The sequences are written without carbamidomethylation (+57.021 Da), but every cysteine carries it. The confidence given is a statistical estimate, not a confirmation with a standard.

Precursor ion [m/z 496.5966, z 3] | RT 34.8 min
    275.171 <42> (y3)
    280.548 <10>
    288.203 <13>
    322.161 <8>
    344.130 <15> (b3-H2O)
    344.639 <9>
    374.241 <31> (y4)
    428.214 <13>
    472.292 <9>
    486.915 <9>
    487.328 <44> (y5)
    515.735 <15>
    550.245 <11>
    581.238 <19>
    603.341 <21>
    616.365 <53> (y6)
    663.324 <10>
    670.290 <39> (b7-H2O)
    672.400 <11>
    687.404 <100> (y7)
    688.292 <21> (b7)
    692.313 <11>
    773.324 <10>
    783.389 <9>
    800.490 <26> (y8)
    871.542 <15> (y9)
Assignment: EMTPSAALAEIVGAK (very strong, 99%)
Modified residues: none
Formula: C64H110N16O22S
Mass error: -1.4 ppm
Matched intensity: 67%
From protein: DNA topoisomerase domain protein (MXAN_1532, Q1DC39)
Position in protein: 32-46
Taxon: Myxococcus xanthus

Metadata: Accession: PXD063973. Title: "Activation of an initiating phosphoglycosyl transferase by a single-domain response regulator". This one is from Myxococcus xanthus DK 1622. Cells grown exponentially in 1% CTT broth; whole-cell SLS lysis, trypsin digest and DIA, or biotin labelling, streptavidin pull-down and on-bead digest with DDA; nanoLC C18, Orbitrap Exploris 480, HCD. The sample: strain: DK1622 background; material: cells. The protease here was trypsin. The fragmentation method was HCD, and the measurements were made on Orbitrap Exploris 480.